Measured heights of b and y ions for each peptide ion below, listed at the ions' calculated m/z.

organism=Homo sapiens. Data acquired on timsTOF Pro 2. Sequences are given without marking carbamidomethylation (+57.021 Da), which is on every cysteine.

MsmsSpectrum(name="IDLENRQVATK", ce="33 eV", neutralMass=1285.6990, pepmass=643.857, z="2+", productMz=[248.1605, 418.2660, 945.5112, 1058.5953, 319.1976, 1173.6222, 1039.5531, 342.2024, 968.5160, 1140.6007, 585.2878, 816.4686, 702.4257, 869.4476, 741.3890], intensity=[100.0, 52.6, 44.4, 38.5, 36.3, 34.6, 34.2, 32.1, 26.5, 25.6, 22.2, 20.1, 17.9, 16.2, 3.8], ion=["y2", "y4", "y8", "y9", "y3", "y10", "b9", "b3", "b8", "b10", "b5", "y7", "y6", "b7", "b6"])

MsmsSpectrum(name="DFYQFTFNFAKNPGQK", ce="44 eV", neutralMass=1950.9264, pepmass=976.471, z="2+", productMz=[332.1928, 1003.5320, 1251.6481, 802.3406, 1526.7750, 1281.5575, 671.3835, 742.4206, 426.1660, 1150.6003, 889.4890, 543.2885, 949.4091, 1210.5204, 701.2930, 429.2456, 1398.7164, 1523.6954, 554.2245], intensity=[100.0, 79.0, 61.9, 59.9, 57.9, 57.2, 56.6, 50.0, 48.0, 44.7, 40.1, 39.5, 37.5, 36.2, 31.6, 27.6, 21.7, 16.4, 13.8], ion=["y3", "y9", "y11", "b6", "y13", "b10", "y6", "y7", "b3", "y10", "y8", "y5", "b7", "b9", "b5", "y4", "y12", "b12", "b4"])

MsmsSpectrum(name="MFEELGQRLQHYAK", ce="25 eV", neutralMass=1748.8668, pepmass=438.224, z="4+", productMz=[736.3862, 550.8016, 671.8649, 259.6397, 518.2722, 381.2133, 607.3436, 279.1162, 522.2909, 537.2014, 1100.5959, 759.4148], intensity=[100.0, 79.6, 63.7, 62.4, 46.9, 40.3, 39.8, 37.6, 37.2, 31.4, 29.2, 27.0], ion=["y12^2", "y9^2", "y11^2", "y4^2", "y4", "y3", "y10^2", "b2", "y8^2", "b4", "y9", "y6"])

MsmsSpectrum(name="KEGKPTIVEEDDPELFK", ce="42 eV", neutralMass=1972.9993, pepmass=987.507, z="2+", productMz=[633.3607, 754.4457, 748.3876, 443.2613, 1341.6532, 407.2653], intensity=[100.0, 88.9, 65.8, 37.6, 27.3, 7.7], ion=["y5", "b7", "y6", "b4", "b12", "y3"])

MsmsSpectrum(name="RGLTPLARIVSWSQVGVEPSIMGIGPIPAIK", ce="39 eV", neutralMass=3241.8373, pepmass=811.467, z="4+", productMz=[911.0283, 695.4451, 861.4941, 638.4236, 975.5496, 647.3836, 783.4492, 865.5366, 428.2867, 865.5505, 832.9834, 996.5911, 1067.5920, 711.9049, 1124.1340, 808.5291, 348.2262, 675.9039, 555.3412, 1303.2303, 433.2720, 719.4199, 260.1969, 903.5133, 1189.6543, 498.7992, 789.9498, 1408.2863, 271.1891, 1218.1650, 1303.2178, 582.8642, 539.3482, 1189.6613, 1267.7118, 541.3708, 331.2340, 433.2789, 1422.8025, 1109.6752, 1293.7599, 1521.8710, 1578.8923, 1196.7072], intensity=[100.0, 95.5, 95.2, 93.0, 92.7, 90.0, 89.7, 80.5, 79.2, 75.0, 66.2, 53.4, 47.1, 44.6, 44.1, 35.8, 35.1, 32.1, 29.8, 27.8, 27.1, 26.8, 25.6, 25.3, 25.3, 25.1, 23.6, 22.8, 22.3, 22.3, 22.1, 21.8, 20.3, 20.3, 19.5, 18.8, 15.8, 15.3, 11.3, 10.8, 7.3, 7.0, 5.5, 2.5], ion=["b17^2", "y7", "b16^2", "y6", "b18^2", "y13^2", "b14^2", "b8", "y4", "y9", "b15^2", "y10", "b20^2", "y14^2", "b21^2", "y8", "y7^2", "b12^2", "y11^2", "y25^2", "b8^2", "b13^2", "y2", "y18^2", "b22^2", "y10^2", "y16^2", "b27^2", "y5^2", "b23^2", "b25^2", "b11^2", "b10^2", "y23^2", "y24^2", "y5", "y3", "y9^2", "y14", "y11", "y13", "y15", "y16", "y12"])

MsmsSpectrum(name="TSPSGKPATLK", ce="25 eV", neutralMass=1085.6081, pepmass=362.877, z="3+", productMz=[361.2445, 357.7291, 449.7715, 265.1708, 801.4829, 401.2451, 529.3344, 714.4509, 657.4294], intensity=[100.0, 94.9, 89.0, 81.6, 80.9, 74.3, 69.1, 66.9, 44.1], ion=["y3", "y7^2", "y9^2", "y5^2", "y8", "y8^2", "y5", "y7", "y6"])

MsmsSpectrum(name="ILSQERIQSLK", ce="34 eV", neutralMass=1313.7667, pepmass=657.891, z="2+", productMz=[873.5153, 1168.6685, 1088.6058, 840.4938, 475.2875, 571.3086, 727.4097, 1001.5738, 1201.6899, 968.5524, 1055.5844, 744.4727], intensity=[100.0, 92.9, 87.6, 71.7, 68.2, 67.2, 66.4, 48.7, 45.1, 39.8, 35.4, 24.8], ion=["y7", "b10", "y9", "b7", "y4", "b5", "b6", "y8", "y10", "b8", "b9", "y6"])

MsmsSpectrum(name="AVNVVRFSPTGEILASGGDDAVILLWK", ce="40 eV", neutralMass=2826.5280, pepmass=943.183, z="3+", productMz=[685.8750, 777.9355, 729.4036, 536.8055, 672.4443, 786.4621, 629.3329, 742.4170, 1135.0947, 771.5127, 559.3602, 821.4516, 1370.7427, 333.1921, 446.2762, 1191.6368, 993.5000, 384.2242, 785.9456, 850.4669, 536.3009, 1273.6787, 1021.5439, 1029.0186, 1129.6252, 285.1557, 1344.7158, 1257.6586, 978.0278, 1186.6466, 1483.8268, 1248.1788, 842.5499, 1457.7998, 970.5469, 1078.5527, 1128.6160, 873.4941, 1072.6038, 1222.6628, 639.3937, 957.5768, 1173.1287], intensity=[100.0, 99.4, 85.5, 83.5, 79.6, 75.6, 75.0, 75.0, 69.7, 65.1, 64.5, 63.1, 63.1, 62.5, 62.5, 61.9, 54.6, 53.3, 51.3, 51.3, 50.0, 50.0, 48.7, 48.7, 48.0, 42.8, 42.8, 42.1, 40.8, 40.8, 40.1, 39.5, 38.8, 38.8, 38.2, 35.5, 34.9, 32.2, 30.9, 30.3, 26.3, 20.4, 5.9], ion=["b13^2", "b15^2", "y14^2", "y9^2", "y5", "b7", "b12^2", "b14^2", "b23^2", "y6", "y4", "b16^2", "b13", "y2", "y3", "b24^2", "b20^2", "b4", "y15^2", "y16^2", "b10^2", "y12", "y20^2", "b21^2", "y10", "b3", "y13", "b12", "y19^2", "y11", "b14", "b25^2", "y7", "y14", "b9", "b22^2", "b11", "b8", "y9", "y23^2", "b6", "y8", "y22^2"])

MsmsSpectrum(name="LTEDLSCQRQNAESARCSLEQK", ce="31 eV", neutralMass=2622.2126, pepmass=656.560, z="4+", productMz=[696.8304, 496.2531, 275.1714, 539.7691, 459.2086, 1140.5264, 764.3607, 1026.4709, 659.3246], intensity=[100.0, 75.5, 70.8, 63.3, 62.6, 62.6, 61.2, 46.3, 13.6], ion=["y12^2", "y8^2", "y2", "y9^2", "b4", "y19^2", "y6", "y17^2", "b6"])

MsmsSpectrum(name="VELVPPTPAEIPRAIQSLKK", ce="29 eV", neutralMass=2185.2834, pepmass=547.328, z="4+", productMz=[725.9407, 342.2024, 441.2708, 577.3744, 229.1183, 677.4142, 824.9908, 641.8957, 275.2078, 776.4645, 538.3235, 635.3763, 475.3239, 873.5173, 1146.6405, 1243.6932, 1033.5564, 388.2918, 520.8324, 603.3824, 1040.6575, 716.4665, 1450.8740, 787.5036, 736.4240, 1353.8213], intensity=[100.0, 41.9, 33.7, 33.4, 24.3, 24.3, 19.5, 17.9, 16.2, 16.1, 16.0, 12.2, 10.7, 9.7, 9.5, 9.0, 8.3, 8.0, 7.5, 6.1, 6.1, 4.8, 4.8, 4.2, 2.8, 2.4], ion=["y13^2", "b3", "b4", "y10^2", "b2", "y12^2", "y15^2", "y11^2", "y2", "y14^2", "b5", "b6", "y4", "y16^2", "b11", "b12", "b10", "y3", "y9^2", "y5", "y9", "y6", "y13", "y7", "b7", "y12"])

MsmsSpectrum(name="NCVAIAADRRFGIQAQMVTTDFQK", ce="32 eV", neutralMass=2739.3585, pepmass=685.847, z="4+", productMz=[886.4547, 838.4305, 275.0808, 419.7189, 537.2667, 822.4254, 739.3621, 638.3144, 786.9068, 445.1864, 629.3076, 807.4033, 969.4710, 275.1714, 815.3716, 370.1847, 374.1493, 971.4727, 1001.5091, 1127.5739, 951.9749, 558.2704, 1097.5295, 1613.7992], intensity=[100.0, 82.9, 78.4, 71.6, 70.3, 62.6, 59.5, 56.7, 49.1, 47.8, 46.4, 43.2, 42.8, 42.3, 41.9, 41.0, 33.3, 32.9, 29.3, 27.9, 27.0, 23.4, 20.7, 4.1], ion=["b16^2", "y7", "b2", "y7^2", "y4", "b15^2", "y6", "y5", "b14^2", "b4", "b6", "y14^2", "y8", "y2", "b8", "y6^2", "b3", "b9", "b18^2", "b10", "b17^2", "b5", "y9", "y14"])